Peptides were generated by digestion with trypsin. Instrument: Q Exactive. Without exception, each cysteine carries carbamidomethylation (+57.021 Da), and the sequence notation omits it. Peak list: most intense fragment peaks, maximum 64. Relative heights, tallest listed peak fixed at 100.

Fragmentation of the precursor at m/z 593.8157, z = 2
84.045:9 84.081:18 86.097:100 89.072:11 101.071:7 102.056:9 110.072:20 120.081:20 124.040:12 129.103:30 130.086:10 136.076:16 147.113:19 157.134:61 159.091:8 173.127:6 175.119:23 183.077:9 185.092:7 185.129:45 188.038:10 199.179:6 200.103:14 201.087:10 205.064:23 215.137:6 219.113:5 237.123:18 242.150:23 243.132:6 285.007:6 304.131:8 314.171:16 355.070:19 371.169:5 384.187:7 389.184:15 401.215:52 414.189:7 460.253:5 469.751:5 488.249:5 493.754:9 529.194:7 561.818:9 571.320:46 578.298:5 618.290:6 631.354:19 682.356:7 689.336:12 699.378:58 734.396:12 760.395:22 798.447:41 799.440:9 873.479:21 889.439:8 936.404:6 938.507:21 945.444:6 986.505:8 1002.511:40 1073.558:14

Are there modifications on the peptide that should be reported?
Yep: oxidation on M4.

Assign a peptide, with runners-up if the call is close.
ALGM(+15.99)VQGLPER
Certainty: high, 99%

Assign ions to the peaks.
86.10 -> immonium L/I, 157.13 -> a2, 699.38 -> y6, 401.22 -> y3, 571.32 -> y5, 185.13 -> b2, 798.45 -> y7, 1002.51 -> y9, 242.15 -> b3, 205.06 -> int(GM(+15.99)), 175.12 -> y1, 938.51 -> y9-CH4SO, 389.18 -> b4, 84.05 -> immonium E-H2O, 102.06 -> immonium E, 561.82 -> prec-CH4SO++, 304.13 -> int(GM(+15.99)V), 384.19 -> y3-NH3, 682.36 -> y6-NH3, 101.07 -> immonium Q, 488.25 -> b5

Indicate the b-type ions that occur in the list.
b2, b3, b4 and b5.